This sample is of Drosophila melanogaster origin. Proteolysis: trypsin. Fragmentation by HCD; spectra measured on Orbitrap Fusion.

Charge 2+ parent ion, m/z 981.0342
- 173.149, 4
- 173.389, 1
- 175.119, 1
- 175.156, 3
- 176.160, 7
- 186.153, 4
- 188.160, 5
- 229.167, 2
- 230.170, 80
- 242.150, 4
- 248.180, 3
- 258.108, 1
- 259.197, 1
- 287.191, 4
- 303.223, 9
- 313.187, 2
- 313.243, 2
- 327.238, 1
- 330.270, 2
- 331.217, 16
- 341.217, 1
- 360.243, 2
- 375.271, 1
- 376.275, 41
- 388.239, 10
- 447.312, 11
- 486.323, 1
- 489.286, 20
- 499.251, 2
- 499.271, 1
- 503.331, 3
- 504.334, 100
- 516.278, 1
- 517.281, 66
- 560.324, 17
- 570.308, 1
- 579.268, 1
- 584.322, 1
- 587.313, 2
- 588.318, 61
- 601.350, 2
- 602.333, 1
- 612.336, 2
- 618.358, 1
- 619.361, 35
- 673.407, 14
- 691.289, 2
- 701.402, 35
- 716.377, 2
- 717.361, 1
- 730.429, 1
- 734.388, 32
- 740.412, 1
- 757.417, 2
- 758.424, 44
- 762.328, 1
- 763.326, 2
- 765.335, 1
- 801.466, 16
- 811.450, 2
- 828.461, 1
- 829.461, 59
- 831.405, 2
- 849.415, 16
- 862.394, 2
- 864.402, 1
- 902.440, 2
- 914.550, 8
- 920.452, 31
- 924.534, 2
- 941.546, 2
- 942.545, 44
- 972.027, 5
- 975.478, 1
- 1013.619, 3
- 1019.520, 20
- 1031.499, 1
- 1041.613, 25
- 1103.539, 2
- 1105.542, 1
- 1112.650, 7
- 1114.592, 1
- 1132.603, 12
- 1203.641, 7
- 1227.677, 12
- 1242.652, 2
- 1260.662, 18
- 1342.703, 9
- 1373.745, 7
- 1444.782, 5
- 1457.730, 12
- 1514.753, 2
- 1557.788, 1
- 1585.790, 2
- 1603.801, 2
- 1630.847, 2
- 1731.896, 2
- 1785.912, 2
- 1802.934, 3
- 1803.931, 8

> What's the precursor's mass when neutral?
1960.054 Da, from (m/z − 1.00728) × 2.

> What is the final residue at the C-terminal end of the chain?
Lysine, symbol K.

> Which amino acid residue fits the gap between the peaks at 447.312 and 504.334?
The gap equals 57.022 and corresponds to glycine (G), which has a residue mass of 57.021.

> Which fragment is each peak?
376.28 y1; 447.31 y2; 504.33 y3; 619.36 y4; 734.39 y5; 849.42 y6; 920.45 y7; 1019.52 y8; 1132.60 y9; 1203.64 y10; 1260.66 y11; 1373.75 y12; 1444.78 y13; 1630.85 y15; 331.22 b1; 388.24 b2; 517.28 b3; 588.32 b4; 701.40 b5; 758.42 b6; 829.46 b7; 942.55 b8; 1041.61 b9; 1112.65 b10; 1227.68 b11; 1342.70 b12; 1457.73 b13; 1514.75 b14; 1585.79 b15; 486.32 y3-H2O; 601.35 y4-H2O; 716.38 y5-H2O; 717.36 y5-NH3; 831.41 y6-H2O; 902.44 y7-H2O; 1114.59 y9-H2O; 1242.65 y11-H2O; 499.27 b3-H2O; 570.31 b4-H2O; 740.41 b6-H2O; 811.45 b7-H2O; 924.53 b8-H2O; 303.22 a1; 360.24 a2; 489.29 a3; 560.32 a4; 673.41 a5; 730.43 a6; 801.47 a7; 914.55 a8; 1013.62 a9; 1557.79 a15; 972.03 p-H2O++; 242.15 internal ALG; 258.11 internal GEA; 313.19 internal ALGA; 341.22 internal GALV; 230.17 whole tag

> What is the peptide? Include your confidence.
[TMT6plex]-TGEALGALVADDDGAK[TMT6plex]
ID confidence: secure

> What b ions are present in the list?
b1, b2, b3, b4, b5, b6, b7, b8, b9, b10, b11, b12, b13, b14 and b15.

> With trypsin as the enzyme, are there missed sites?
No site was missed.